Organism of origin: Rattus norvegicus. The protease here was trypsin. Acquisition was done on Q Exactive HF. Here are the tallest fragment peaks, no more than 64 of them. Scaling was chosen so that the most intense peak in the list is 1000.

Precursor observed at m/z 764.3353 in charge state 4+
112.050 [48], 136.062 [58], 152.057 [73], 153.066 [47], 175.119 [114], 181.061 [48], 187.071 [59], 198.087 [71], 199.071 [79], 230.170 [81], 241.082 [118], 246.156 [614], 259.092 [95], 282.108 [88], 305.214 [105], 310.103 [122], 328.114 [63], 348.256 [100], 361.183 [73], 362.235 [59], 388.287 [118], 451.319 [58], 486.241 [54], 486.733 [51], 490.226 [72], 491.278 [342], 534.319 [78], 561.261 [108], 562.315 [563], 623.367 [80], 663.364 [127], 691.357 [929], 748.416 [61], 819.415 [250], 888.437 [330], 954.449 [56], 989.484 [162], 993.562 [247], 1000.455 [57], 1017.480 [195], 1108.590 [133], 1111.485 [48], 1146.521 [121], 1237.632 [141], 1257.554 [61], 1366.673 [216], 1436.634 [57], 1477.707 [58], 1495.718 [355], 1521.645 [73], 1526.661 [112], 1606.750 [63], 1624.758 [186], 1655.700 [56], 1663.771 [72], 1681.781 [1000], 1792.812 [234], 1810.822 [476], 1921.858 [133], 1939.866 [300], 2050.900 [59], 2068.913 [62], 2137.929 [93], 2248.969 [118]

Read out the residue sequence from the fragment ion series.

The uncharged mass of the precursor at m/z 764.3353 (4+) is 3053.312 Da.

y series (read from the C-terminus; start 19.018, water plus a proton):
y1 175.119: +156.101 = R
y2 246.156: +71.037 = A
y3 361.183: +115.027 = D
y4 490.226: +129.043 = E
y5 561.261: +71.035 = A
y6 993.562: +432.301 = K(+304.21)
y7 1108.590: +115.028 = D
y8 1237.632: +129.042 = E
y9 1366.673: +129.041 = E
y10 1495.718: +129.045 = E
y11 1624.758: +129.040 = E
y12 1681.781: +57.023 = G
y13 1810.822: +129.041 = E
y14 1939.866: +129.044 = E
y15 2068.913: +129.047 = E
What is left from the last y ion to MH+: 985.41 = an open gap

b series, reading in from the N-terminus, initial value a proton (1.007):
b1 362.235: +361.228 = G with the terminal +304.21
b2 491.278: +129.043 = E
b3 562.315: +71.037 = A
b4 691.357: +129.042 = E
b5 819.415: +128.058 = Q

Between the cleavages of b 819.415 and y 2068.913, by the precursor mass: 167.00 = S(+79.97)

Peptide matched to the spectrum: (tmtpro)-GEAEQS(ph)EEEGEEEEDK(tmtpro)AEDAR, computed mass 3053.312 Da.

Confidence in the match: secure, 99%
Peaks accounted for:
- 175.119: y1
- 187.071: int EG
- 241.082: int EE-H2O
- 246.156: y2
- 259.092: int EE
- 305.214: whole tag
- 361.183: y3
- 362.235: b1
- 490.226: y4
- 491.278: b2
- 534.319: a3
- 561.261: y5
- 562.315: b3
- 663.364: a4
- 691.357: b4
- 748.416: int EDK(tmtpro)A
- 819.415: b5
- 888.437: b6-H3PO4
- 993.562: y6
- 1017.480: b7-H3PO4
- 1108.590: y7
- 1146.521: b8-H3PO4
- 1237.632: y8
- 1366.673: y9
- 1477.707: y10-H2O
- 1495.718: y10
- 1606.750: y11-H2O
- 1624.758: y11
- 1663.771: y12-H2O
- 1681.781: y12
- 1792.812: y13-H2O
- 1810.822: y13
- 1921.858: y14-H2O
- 1939.866: y14
- 2050.900: y15-H2O
- 2068.913: y15
- 2137.929: y16-H3PO4